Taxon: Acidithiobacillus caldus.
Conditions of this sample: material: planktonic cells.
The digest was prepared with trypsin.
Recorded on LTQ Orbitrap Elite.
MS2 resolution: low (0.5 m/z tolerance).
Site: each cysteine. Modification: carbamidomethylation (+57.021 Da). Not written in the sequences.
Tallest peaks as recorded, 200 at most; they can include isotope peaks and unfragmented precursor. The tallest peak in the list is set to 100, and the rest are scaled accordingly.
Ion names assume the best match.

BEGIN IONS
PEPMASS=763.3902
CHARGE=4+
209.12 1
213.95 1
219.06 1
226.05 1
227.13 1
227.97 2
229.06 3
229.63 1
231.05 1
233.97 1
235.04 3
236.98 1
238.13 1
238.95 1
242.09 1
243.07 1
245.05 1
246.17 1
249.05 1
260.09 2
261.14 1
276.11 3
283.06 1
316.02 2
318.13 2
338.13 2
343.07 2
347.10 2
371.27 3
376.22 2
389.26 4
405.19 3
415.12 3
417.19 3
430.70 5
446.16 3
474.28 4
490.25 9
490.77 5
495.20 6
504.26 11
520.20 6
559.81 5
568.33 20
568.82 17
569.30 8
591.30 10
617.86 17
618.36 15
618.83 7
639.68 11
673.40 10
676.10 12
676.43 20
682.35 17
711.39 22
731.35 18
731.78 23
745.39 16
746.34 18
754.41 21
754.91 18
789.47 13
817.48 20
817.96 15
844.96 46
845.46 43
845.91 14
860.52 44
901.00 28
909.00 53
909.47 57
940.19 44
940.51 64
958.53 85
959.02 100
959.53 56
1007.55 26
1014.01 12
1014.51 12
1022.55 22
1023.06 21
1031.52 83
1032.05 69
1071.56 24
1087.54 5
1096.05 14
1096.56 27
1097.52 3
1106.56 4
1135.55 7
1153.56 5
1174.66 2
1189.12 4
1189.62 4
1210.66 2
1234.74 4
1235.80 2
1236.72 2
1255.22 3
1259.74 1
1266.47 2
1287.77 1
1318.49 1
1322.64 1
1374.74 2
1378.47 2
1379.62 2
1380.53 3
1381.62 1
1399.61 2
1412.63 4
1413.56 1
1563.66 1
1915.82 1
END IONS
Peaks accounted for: 673.40 -> y12++; 844.96 -> y15++ +DDI; 909.00 -> y16++ +Q; 958.53 -> y17++ +V; 639.68 -> y17+++; 1022.55 -> y18++ +Q; 1096.05 -> y19++ +F; 731.35 -> y19+++; 754.91 -> y20+++ +A; 235.04 -> b2 +YA; 676.43 -> b6; 789.47 -> b7 +L; 860.52 -> b8 +A; 430.70 -> b8++; 1007.55 -> b9 +F; 504.26 -> b9++; 1135.55 -> b10 +Q; 568.33 -> b10++; 1234.74 -> b11 +V; 617.86 -> b11++; 1032.05 -> b18++; 417.19 -> y4-NH3; 591.30 -> a5; 682.35 -> y18+++ or b12++; 1235.80 -> b11 isotope
Suggested sequence: YADRIGLAFQVQDDILDEIGDIRETGK (99%)
Modifications: none
Chemical formula: C133H212N36O46
Monoisotopic mass: 3049.5356 Da
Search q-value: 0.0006
Protein's organism: Acidithiobacillus caldus
Neutral mass: 3049.532 Da
Order not shown by the fragments: Y1-A2, D3-G6, D13-I15, L16-E18, I19-K27